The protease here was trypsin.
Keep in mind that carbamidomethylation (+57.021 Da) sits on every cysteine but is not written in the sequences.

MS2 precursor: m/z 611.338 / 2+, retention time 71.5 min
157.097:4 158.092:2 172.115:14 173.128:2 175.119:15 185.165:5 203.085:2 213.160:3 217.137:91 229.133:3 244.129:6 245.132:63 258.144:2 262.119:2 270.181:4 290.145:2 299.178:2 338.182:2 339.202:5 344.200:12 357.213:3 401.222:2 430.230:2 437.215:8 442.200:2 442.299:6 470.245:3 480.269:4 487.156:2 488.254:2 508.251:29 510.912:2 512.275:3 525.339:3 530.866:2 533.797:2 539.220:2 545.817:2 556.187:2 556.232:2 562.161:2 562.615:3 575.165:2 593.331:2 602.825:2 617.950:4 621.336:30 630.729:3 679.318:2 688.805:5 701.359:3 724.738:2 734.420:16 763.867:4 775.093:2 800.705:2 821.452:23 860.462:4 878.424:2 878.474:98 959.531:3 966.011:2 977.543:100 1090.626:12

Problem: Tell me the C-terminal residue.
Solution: R, arginine.

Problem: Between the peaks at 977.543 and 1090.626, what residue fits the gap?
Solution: That is a gap of 113.083, so it matches leucine or isoleucine (L/I) (residue mass 113.084).

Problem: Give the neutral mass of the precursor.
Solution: Applying (m/z − 1.00728) × 2 yields 1220.661 Da.

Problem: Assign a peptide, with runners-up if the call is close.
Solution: MLVGSLLAFDR
Chance of being right: 99%

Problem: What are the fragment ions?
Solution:
977.54: y(9)
878.47: y(8)
217.14: a(2)
245.13: b(2)
621.34: y(5)
508.25: y(4)
821.45: y(7)
734.42: y(6)
175.12: y(1)
1090.63: y(10)
344.20: b(3)
437.22: y(3)
244.13: internal VGS
185.17: internal LV-CO
480.27: y(9)-H2O 2+
860.46: y(8)-H2O
157.10: internal VG
270.18: internal LVG
959.53: y(9)-H2O
213.16: internal LV
357.21: internal LVGS
470.25: b(5)-H2O
401.22: b(4)
488.25: b(5)
602.83: p-NH3 2+
545.82: y(10) 2+
158.09: y(1)-NH3
258.14: internal GSL
290.15: y(2)